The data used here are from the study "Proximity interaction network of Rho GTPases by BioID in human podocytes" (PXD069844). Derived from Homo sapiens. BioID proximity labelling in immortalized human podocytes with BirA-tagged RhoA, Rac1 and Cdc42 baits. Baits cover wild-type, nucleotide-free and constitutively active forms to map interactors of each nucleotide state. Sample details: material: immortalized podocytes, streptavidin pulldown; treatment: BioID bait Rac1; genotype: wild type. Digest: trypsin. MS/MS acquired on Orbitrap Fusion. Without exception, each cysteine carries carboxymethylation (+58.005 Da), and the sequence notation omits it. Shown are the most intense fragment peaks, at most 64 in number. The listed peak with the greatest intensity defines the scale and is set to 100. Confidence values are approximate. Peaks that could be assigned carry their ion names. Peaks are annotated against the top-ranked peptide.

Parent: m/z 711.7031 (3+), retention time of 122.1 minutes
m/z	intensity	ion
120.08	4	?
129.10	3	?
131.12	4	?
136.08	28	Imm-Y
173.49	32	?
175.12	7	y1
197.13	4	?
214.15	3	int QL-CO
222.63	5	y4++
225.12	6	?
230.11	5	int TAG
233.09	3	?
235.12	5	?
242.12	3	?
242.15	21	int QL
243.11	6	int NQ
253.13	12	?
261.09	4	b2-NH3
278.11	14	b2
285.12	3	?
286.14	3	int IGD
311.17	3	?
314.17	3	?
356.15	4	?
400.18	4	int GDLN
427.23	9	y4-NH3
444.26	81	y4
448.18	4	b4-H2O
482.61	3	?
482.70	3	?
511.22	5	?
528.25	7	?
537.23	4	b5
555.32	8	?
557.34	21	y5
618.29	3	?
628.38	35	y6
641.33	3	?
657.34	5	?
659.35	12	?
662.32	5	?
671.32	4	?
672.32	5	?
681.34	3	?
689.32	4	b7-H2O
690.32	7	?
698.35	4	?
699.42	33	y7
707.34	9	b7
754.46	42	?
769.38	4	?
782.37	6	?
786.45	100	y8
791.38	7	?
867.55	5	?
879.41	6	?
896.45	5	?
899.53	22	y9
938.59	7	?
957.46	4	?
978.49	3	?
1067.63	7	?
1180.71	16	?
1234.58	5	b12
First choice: YNSTAGIGDLNQLSAAIPATR [firm]
Modified residues: none; Chemical formula: C91H149N27O32; Calculated monoisotopic mass: 2132.0862 Da; Precursor error: +0.6 ppm; Source protein: Copine-8 (CPNE8, Q86YQ8); Protein's organism: Homo sapiens; Stretches of unproven order: Y1-N2, S3-A5, G6-I7, G8-Q12, P18-T20